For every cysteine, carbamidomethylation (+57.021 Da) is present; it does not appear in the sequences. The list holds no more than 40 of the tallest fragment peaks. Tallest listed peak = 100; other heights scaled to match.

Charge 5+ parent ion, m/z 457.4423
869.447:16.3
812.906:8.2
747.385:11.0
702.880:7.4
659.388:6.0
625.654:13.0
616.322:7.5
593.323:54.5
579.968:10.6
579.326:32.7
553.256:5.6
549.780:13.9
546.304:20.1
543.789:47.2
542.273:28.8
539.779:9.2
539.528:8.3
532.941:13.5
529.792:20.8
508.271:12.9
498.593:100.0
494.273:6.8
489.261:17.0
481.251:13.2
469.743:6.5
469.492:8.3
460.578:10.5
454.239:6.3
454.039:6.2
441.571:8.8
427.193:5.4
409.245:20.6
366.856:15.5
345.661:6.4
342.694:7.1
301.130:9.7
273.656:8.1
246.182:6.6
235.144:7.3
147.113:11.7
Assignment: LERERPAYAVHGNMLHYVK
ID confidence: confident, 99%
Other candidates: none
Precursor mass error: +0.4 ppm; Share of listed intensity explained: 74%; Bond coverage: 12 of 18; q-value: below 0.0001; Observed mass: 2282.175 Da; Stretches of unproven order: L1-R5, P6-Y8
Annotation:
ion	m/z
y1	147.11
y2	246.18
y3	409.25
y4	546.30
y4++	273.66
y5	659.39
y8++	481.25
y9++	549.78
y9+++	366.86
b5++	342.69
b8++	508.27
b9++	543.79
b10++	593.32
b11+++	441.57
b12+++	460.58
b13++	747.39
b13+++	498.59
b14++	812.91
b14+++	542.27
b15++	869.45
b15+++	579.97
b16+++	625.65
parent-NH3^5	454.04
int HY	301.13
int ERPA	454.24

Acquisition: Species in the dataset: Homo sapiens and Mus musculus. The sample: genotype: JMJD5 catalytically dead mutant. The protein sample was treated with trypsin for digestion. Which instrument and fragmentation? Orbitrap Fusion Lumos and HCD.